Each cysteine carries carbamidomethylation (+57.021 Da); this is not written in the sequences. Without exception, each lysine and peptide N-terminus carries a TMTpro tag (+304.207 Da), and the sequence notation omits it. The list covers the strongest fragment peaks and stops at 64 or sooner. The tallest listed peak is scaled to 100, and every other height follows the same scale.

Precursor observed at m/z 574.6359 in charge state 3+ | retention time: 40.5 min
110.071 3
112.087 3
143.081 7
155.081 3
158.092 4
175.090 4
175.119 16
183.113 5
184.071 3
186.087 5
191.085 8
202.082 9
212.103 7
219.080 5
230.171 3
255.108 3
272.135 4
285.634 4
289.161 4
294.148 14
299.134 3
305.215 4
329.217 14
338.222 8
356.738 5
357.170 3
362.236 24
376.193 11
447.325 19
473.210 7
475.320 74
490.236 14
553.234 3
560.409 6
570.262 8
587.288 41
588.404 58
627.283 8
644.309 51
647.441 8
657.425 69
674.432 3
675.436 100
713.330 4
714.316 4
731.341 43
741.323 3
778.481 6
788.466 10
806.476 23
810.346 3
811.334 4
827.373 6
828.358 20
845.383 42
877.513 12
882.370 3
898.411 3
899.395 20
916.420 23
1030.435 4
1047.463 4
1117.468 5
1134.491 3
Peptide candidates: {"GILSMANSGPNSNR": "very strong, 99%"}
Elemental formula: C64[13C]7H121N21[15N]2O24S
Calculated mass: 1720.8851 Da
Error: +0.4 ppm
Explained intensity: 92%
Backbone bonds with an ion: 13 of 13
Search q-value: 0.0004
Protein: RING-type E3 ubiquitin-protein ligase PPIL2 (PPIL2, Q13356)
Location: 364-377
Protein's organism: Homo sapiens
Neutral mass: 1720.886 Da
Peaks accounted for: 175.119 -> y1, 289.161 -> y2, 376.193 -> y3, 490.236 -> y4, 587.288 -> y5, 294.148 -> y5^2, 644.309 -> y6, 731.341 -> y7, 845.383 -> y8, 916.420 -> y9, 1047.463 -> y10, 1134.491 -> y11, 362.236 -> b1, 475.320 -> b2, 588.404 -> b3, 675.436 -> b4, 806.476 -> b5, 877.513 -> b6, 158.092 -> y1-NH3, 272.135 -> y2-NH3, 473.210 -> y4-NH3, 570.262 -> y5-NH3, 285.634 -> y5-NH3^2, 627.283 -> y6-NH3, 713.330 -> y7-H2O, 714.316 -> y7-NH3, 357.170 -> y7-H2O^2, 827.373 -> y8-H2O, 828.358 -> y8-NH3, 898.411 -> y9-H2O, 899.395 -> y9-NH3, 1030.435 -> y10-NH3, 1117.468 -> y11-NH3, 657.425 -> b4-H2O, 788.466 -> b5-H2O, 447.325 -> a2, 560.409 -> a3, 647.441 -> a4, 778.481 -> a5, 155.081 -> GP internal, 184.071 -> NS-H2O internal, 186.087 -> AN internal, 191.085 -> SM-CO internal, 202.082 -> NS internal, 212.103 -> PN internal, 219.080 -> SM internal, 299.134 -> PNS internal, 112.087 -> imm. R-NH3, 305.215 -> intact tag

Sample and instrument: Sample organism: Homo sapiens. Sample details: material: cells. Digestion protease: trypsin. Fragmentation by HCD.